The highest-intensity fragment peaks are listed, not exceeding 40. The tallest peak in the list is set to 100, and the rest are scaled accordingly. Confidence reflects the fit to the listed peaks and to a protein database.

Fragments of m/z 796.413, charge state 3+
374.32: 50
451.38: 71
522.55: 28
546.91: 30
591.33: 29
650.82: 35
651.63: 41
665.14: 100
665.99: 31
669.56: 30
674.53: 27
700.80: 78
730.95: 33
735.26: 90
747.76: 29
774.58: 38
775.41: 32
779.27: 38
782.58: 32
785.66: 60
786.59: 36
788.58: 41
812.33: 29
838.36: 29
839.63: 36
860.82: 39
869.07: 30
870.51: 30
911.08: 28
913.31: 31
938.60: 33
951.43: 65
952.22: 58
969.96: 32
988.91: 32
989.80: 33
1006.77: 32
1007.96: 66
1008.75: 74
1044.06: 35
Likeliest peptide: [TMTpro]-QELYVEDFASIDWLAQR [90%]
Formula: C103[13C]7H164N24[15N]2O33
Monoisotopic mass: 2386.2130 Da
From protein: Lanosterol synthase (LSS, P48449)
Location: 261-277
Species: Homo sapiens
Observed mass: 2386.217 Da
Assignments:
374.32  y3
591.33  b7++
665.14  b8++
700.80  b9++
788.58  y6
838.36  b4
913.31  y15++
951.43  b13++
1007.96  b14++

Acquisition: Species sampled: Homo sapiens. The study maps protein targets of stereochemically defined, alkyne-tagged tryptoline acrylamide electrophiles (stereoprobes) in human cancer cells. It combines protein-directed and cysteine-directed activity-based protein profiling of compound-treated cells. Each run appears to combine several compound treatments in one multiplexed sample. The sample: strain: Ramos; material: cells. Peptides were produced with trypsin as the protease. The peptide ions were fragmented by CID. The fragment scans are low resolution (about ±0.5 m/z).